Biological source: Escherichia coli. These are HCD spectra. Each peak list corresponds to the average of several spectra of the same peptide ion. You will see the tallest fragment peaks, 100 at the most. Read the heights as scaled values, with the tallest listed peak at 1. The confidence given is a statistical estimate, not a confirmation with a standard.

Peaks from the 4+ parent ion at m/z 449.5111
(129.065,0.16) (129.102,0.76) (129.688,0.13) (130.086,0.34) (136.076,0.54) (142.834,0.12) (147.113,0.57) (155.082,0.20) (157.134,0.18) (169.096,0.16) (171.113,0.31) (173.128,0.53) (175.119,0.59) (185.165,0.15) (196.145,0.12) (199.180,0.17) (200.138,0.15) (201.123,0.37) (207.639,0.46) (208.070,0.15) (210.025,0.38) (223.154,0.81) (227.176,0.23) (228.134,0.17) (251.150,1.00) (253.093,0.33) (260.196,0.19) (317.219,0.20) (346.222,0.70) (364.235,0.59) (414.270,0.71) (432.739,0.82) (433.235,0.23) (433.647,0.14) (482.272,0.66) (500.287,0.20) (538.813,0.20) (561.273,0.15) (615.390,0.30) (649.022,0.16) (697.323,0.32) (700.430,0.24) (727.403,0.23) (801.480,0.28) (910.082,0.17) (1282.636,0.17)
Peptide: RLTEAGVHVIFSAPGLK, 99%
Elemental formula: C82H135N23O22
Calculated monoisotopic mass: 1794.0152 Da
Bond coverage: 9 of 16
From protein: Polyphosphate kinase (ppk, P0A7B1)
Protein positions: 417-433
Species: Escherichia coli
Fragment annotation:
- 432.74: b8^2+
- 129.10: y1-H2O
- 414.27: y4
- 482.27: b9^2+
- 147.11: y1
- 207.64: y4^2+
- 130.09: y1-NH3
- 727.40: b7
- 433.24: b8^2+ isotope
- 538.81: b10^2+
- 317.22: y3
- 500.29: b4
- 260.20: y2
- 228.13: AGV internal